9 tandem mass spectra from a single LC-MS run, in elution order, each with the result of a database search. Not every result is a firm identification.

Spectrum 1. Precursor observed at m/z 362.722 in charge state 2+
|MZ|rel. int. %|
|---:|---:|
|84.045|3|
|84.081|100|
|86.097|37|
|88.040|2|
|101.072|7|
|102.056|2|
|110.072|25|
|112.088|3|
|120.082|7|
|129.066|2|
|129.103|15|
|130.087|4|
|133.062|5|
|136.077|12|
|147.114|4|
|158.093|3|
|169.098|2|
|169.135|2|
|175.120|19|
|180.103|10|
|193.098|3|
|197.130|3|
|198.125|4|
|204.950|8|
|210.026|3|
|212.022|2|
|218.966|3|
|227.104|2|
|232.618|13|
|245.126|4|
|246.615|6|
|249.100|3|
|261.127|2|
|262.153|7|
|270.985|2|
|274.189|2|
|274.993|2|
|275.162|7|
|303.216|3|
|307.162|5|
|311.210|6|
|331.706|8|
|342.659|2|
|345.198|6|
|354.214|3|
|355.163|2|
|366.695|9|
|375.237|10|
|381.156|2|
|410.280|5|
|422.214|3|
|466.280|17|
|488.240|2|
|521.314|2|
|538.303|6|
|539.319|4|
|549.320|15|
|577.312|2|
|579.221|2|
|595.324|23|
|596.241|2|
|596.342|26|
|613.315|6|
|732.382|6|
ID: none found
Neutral mass: 723.429 Da

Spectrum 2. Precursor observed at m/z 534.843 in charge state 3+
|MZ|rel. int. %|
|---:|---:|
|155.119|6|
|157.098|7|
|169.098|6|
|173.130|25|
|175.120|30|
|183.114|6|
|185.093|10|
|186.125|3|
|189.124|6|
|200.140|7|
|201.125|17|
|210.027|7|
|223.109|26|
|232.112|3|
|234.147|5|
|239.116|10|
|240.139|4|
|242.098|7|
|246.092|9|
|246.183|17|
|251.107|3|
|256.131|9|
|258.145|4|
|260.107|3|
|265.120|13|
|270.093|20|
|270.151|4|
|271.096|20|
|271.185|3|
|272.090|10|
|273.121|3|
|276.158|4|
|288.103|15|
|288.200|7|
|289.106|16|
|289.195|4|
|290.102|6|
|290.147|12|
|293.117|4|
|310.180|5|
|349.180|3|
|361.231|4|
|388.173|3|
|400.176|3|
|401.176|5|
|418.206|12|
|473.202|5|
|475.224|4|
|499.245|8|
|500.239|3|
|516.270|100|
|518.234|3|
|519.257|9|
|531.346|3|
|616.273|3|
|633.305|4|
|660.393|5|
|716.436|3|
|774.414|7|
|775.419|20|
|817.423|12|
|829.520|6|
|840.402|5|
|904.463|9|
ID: none found
Neutral mass: 1601.507 Da

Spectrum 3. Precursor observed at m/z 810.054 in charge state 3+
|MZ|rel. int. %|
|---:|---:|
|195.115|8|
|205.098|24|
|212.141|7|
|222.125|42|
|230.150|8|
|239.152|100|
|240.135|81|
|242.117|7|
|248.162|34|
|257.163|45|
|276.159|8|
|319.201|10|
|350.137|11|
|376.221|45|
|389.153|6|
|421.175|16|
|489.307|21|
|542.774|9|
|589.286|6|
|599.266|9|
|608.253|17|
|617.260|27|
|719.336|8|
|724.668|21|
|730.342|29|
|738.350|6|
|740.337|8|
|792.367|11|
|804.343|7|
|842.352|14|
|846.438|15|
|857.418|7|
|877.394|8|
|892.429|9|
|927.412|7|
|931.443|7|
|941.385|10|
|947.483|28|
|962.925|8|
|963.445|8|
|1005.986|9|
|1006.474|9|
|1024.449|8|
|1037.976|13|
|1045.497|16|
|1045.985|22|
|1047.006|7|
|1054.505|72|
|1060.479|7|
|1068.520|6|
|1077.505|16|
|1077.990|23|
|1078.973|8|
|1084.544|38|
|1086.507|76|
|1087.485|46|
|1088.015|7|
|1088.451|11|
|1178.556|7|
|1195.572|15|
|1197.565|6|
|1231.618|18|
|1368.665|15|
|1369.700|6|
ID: KQPGSM[+15.9949]ATNEHFHTNNEIGATK
P(correct): 99%
Not ruled out: -
Formula: C101H158N32O36S
Neutral mass: 2427.140 Da
Order not fixed by the main ion series: K1-Q2, G4-M6, A7-N9, N15-E17, T21-K22
Fragment annotation:
y2	248.162
y3	319.201
y4	376.221
y5	489.307
y8	846.438
y9	947.483
y10	1084.544
y10^2	542.774
y11	1231.618
y12	1368.665
y16^2	892.429
y19^2	1037.976
y20^2	1086.507
y20^3	724.668
b2	257.163
b9	931.443
b10	1060.479
b11^2	599.266
y2-H2O	230.150
y20-CH4SO^2	1054.505
y20-H2O^2	1077.505
y20-NH3^2	1077.990
b2-H2O	239.152
b2-NH3	240.135
int PGS	242.117
int PGSM[+15.9949]	389.153

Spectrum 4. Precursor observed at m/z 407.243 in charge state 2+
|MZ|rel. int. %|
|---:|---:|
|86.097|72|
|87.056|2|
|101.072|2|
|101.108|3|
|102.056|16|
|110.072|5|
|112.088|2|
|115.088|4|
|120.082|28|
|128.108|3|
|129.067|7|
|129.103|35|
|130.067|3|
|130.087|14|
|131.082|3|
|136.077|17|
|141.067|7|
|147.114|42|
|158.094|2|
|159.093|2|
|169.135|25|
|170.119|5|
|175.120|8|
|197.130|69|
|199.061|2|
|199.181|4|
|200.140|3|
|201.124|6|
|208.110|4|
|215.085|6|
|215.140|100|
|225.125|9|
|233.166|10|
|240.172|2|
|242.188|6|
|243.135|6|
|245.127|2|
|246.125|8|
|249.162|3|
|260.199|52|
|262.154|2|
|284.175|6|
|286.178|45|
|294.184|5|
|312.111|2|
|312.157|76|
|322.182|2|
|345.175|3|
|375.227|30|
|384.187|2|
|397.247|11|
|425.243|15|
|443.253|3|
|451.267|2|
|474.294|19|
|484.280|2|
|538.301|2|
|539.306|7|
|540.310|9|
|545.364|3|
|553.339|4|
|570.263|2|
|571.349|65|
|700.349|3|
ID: ELPVDLK
P(correct): 90%
Not ruled out: -
Formula: C37H64N8O12
Neutral mass: 812.471 Da
Order not fixed by the main ion series: E1-L2
Fragment annotation:
y1	147.114
y2	260.199
y3	375.227
y4	474.294
y5	571.349
y5^2	286.178
b2	243.135
y1-H2O	129.103
y1-NH3	130.087
y2-H2O	242.188
y5-H2O	553.339
b2-H2O	225.125
b3-H2O	322.182
a1	102.056
a2	215.140
int PV-CO	169.135
int PV	197.130
int PVD	312.157
int LPVD	425.243
Imm-L/I	86.097
Imm-K	101.108

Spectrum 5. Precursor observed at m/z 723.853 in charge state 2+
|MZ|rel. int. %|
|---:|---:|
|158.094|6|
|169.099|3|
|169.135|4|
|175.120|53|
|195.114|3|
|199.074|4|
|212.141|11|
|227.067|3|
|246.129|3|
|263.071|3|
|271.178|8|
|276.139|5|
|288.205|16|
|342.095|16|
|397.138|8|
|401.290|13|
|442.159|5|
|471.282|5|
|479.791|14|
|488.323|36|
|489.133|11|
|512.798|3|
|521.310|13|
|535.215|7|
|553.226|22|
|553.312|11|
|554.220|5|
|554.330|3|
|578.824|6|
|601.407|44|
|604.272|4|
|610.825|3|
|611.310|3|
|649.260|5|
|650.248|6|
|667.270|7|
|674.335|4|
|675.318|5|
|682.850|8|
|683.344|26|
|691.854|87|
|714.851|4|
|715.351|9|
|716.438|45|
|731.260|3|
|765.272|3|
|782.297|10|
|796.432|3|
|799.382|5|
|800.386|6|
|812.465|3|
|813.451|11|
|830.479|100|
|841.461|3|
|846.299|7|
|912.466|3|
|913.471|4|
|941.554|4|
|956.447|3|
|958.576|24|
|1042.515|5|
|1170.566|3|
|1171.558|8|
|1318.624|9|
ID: [-17.0265]-QDDM[+15.9949]KNDLSLLR
P(correct): 99%
Not ruled out: -
Formula: C59H99N17O23S
Neutral mass: 1445.691 Da
Order not fixed by the main ion series: Q1-D2
Fragment annotation:
y1	175.120
y2	288.205
y3	401.290
y4	488.323
y5	601.407
y6	716.438
y7	830.479
y8	958.576
y8^2	479.791
y9^2	553.312
y10^2	610.825
b2	227.067
b3	342.095
b4	489.133
b7	846.299
y1-NH3	158.094
y2-NH3	271.178
y7-H2O	812.465
y7-NH3	813.451
y8-NH3	941.554
y8-NH3^2	471.282
y9-CH4SO^2	521.310
y10-CH4SO^2	578.824
b5-CH4SO	553.226
b6-CH4SO	667.270
b7-CH4SO	782.297
a2	199.074
precursor-CH4SO^2	691.854
precursor-H2O^2	714.851
int DM[+15.9949]	263.071
int M[+15.9949]K	276.139

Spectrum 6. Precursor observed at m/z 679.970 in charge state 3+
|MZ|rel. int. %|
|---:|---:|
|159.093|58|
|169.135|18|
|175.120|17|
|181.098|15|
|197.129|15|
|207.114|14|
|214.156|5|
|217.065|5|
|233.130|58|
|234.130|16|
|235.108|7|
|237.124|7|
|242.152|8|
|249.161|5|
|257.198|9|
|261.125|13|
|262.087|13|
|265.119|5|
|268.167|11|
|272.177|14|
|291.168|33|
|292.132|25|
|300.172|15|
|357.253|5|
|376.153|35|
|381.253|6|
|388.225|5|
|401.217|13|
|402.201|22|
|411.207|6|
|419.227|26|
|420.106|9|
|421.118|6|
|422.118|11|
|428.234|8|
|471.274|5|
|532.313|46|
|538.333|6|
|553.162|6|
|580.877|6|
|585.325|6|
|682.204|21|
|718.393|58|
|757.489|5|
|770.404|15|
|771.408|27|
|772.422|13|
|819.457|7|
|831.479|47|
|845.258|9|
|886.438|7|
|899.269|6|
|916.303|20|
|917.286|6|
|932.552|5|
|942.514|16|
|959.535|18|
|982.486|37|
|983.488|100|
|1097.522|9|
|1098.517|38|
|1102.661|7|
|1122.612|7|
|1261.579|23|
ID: M[+15.9949]NC[+57.0215]MEYAYQLWLQGSK
P(correct): 99%
Not ruled out: -
Formula: C89H132N22O27S3
Neutral mass: 2036.888 Da
Order not fixed by the main ion series: M1-N2, Y6-A7, G14-K16
Fragment annotation:
y3	291.168
y4	419.227
y5	532.313
y6	718.393
y7	831.479
y8	959.535
y9	1122.612
b2	262.087
b3	422.118
b4	553.162
b5	682.204
b7	916.303
y4-H2O	401.217
y4-NH3	402.201
y8-NH3	942.514
int QLW	428.234
Imm-W	159.093

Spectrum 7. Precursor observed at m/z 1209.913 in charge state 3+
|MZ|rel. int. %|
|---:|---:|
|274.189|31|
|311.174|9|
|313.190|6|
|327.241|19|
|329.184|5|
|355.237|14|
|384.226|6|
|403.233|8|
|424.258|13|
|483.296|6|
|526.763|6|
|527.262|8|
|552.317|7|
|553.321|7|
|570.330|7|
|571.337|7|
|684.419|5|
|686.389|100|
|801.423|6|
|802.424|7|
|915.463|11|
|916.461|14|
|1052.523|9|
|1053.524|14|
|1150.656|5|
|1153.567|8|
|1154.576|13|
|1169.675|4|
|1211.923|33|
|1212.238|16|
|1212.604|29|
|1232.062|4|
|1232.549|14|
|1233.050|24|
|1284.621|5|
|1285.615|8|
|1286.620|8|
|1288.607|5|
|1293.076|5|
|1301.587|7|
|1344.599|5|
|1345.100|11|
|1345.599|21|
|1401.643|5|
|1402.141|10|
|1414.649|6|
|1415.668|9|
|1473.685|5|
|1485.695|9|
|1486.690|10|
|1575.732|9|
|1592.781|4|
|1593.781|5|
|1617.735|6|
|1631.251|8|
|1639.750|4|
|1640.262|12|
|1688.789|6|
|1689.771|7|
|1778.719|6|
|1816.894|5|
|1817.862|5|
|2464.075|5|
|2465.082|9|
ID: VAAIQSIFISHPTGEMMQAMAEMTHNDPSVEVR
P(correct): 90%
Not ruled out: -
Formula: C154H247N43O50S4
Neutral mass: 3626.717 Da
Order not fixed by the main ion series: V1-I4, I7-E22, P28-V30, V32-R33
Fragment annotation:
y2	274.189
y3	403.233
y6	686.389
y7	801.423
y8	915.463
y9	1052.523
y9^2	526.763
y10	1153.567
y11	1284.621
b4	355.237
b5	483.296
b6	570.330
b24^2	1288.607
b6-H2O	552.317
a4	327.241
int IQS-H2O	311.174
int AIQ	313.190
int IQS	329.184
int AAIQ	384.226
y11 iso1	1285.615
y11 iso2	1286.620

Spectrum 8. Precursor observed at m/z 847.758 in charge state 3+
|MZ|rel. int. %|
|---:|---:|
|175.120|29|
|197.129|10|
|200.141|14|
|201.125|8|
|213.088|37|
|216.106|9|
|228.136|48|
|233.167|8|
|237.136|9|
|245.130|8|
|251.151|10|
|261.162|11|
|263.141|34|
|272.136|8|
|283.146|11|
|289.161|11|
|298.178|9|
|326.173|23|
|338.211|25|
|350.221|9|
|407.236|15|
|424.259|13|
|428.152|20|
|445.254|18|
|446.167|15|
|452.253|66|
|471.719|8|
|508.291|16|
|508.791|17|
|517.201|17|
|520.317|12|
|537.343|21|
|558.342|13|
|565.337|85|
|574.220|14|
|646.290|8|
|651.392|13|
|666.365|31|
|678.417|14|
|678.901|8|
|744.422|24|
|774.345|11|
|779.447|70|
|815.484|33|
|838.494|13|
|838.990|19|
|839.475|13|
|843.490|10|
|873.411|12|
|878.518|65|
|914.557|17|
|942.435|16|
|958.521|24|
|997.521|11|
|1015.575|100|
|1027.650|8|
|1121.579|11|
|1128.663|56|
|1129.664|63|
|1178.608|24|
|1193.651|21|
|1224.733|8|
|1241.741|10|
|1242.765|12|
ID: NLLQRFRSIIGDEHTDDNQNR
P(correct): 55%
Not ruled out: something else, probability 45%
Neutral mass: 2540.252 Da
Fragment annotation:
y1	175.120
y2	289.161
y5	646.290
b2	228.136
b8	1015.575
b8^2	508.291
b9	1128.663
b10	1241.741
y2-NH3	272.136
b4-NH3	452.253
b10-NH3	1224.733
a2	200.141
b8^2 iso1	508.791
b9 iso1	1129.664

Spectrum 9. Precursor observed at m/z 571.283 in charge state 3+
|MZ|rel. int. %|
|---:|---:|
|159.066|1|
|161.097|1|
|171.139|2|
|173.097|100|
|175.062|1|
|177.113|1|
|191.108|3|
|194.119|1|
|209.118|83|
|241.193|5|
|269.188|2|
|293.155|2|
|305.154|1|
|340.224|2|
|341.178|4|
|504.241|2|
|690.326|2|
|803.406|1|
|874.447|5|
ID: unknown
Neutral mass: 1710.827 Da

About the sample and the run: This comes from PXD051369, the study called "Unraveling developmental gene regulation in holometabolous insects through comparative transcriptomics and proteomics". Sample organism: Bombyx mori. Proteolytic enzyme: trypsin. Instrument: Orbitrap Exploris 480 (fragmentation by HCD).